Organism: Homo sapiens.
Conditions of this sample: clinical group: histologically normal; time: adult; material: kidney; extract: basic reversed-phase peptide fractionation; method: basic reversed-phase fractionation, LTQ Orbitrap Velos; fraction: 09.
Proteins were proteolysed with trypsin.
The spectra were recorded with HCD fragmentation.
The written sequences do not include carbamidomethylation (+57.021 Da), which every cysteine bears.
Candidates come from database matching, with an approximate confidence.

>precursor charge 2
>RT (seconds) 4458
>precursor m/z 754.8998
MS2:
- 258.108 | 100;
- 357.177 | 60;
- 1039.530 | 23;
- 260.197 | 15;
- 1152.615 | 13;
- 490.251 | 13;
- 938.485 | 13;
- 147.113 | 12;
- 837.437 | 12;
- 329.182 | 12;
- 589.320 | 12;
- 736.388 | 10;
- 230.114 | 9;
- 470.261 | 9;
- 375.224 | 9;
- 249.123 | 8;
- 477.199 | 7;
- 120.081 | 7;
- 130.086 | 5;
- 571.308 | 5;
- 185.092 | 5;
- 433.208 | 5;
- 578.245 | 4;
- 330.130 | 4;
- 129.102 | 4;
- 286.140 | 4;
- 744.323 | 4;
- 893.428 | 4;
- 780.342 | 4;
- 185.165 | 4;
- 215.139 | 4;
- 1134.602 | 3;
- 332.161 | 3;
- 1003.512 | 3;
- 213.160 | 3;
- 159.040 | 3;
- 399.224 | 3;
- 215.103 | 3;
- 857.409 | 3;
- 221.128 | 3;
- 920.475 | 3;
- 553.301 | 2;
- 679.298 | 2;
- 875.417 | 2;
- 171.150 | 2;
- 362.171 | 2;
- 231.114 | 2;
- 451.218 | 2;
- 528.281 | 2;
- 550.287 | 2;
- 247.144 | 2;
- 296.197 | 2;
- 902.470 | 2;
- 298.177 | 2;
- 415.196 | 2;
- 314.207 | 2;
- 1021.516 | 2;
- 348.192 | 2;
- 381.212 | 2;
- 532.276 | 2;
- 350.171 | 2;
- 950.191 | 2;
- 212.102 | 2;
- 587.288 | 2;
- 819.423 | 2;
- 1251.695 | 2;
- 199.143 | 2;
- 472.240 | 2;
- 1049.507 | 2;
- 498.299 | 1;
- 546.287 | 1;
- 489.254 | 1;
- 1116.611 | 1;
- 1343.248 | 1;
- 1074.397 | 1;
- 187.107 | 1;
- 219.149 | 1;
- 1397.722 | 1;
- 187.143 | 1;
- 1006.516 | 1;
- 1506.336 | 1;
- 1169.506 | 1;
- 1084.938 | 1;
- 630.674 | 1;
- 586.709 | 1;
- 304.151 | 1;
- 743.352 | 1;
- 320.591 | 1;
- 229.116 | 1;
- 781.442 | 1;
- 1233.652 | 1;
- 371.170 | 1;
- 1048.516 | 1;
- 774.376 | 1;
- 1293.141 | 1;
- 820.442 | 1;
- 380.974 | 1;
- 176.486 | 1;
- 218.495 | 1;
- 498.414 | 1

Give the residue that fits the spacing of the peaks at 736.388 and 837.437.
The spacing of 101.049 matches threonine (T), whose residue mass is 101.048.

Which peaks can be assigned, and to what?
m/z 147.11: y1
m/z 260.20: y2
m/z 375.22: y3
m/z 490.25: y4
m/z 589.32: y5
m/z 736.39: y6
m/z 837.44: y7
m/z 938.49: y8
m/z 1039.53: y9
m/z 1152.62: y10
m/z 1251.70: y11
m/z 159.04: b1
m/z 258.11: b2
m/z 357.18: b3
m/z 470.26: b4
m/z 571.31: b5
m/z 920.48: b8
m/z 129.10: y1-H2O
m/z 130.09: y1-NH3
m/z 472.24: y4-H2O
m/z 819.42: y7-H2O
m/z 1021.52: y9-H2O
m/z 1134.60: y10-H2O
m/z 553.30: b5-H2O
m/z 902.47: b8-H2O
m/z 230.11: a2
m/z 329.18: a3
m/z 171.15: int VV-CO
m/z 185.17: int VL-CO
m/z 187.11: int VD-CO
m/z 187.14: int LT-CO
m/z 199.14: int VV
m/z 213.16: int VL
m/z 215.10: int VD
m/z 215.14: int LT
m/z 219.15: int FV-CO
m/z 221.13: int TF-CO
m/z 229.12: int DI
m/z 231.11: int TF-H2O
m/z 247.14: int FV
m/z 249.12: int TF
m/z 286.14: int TTT-H2O
m/z 296.20: int VLT-H2O
m/z 304.15: int TTT
m/z 314.21: int VLT
m/z 330.13: int VDD
m/z 332.16: int TTF-H2O
m/z 348.19: int TFV
m/z 350.17: int TTF
m/z 362.17: int FVD
m/z 451.22: int TTTF
m/z 477.20: int FVDD
m/z 120.08: F immonium

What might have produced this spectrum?
(+43.01)-DVVLTTTFVDDIK (0.99)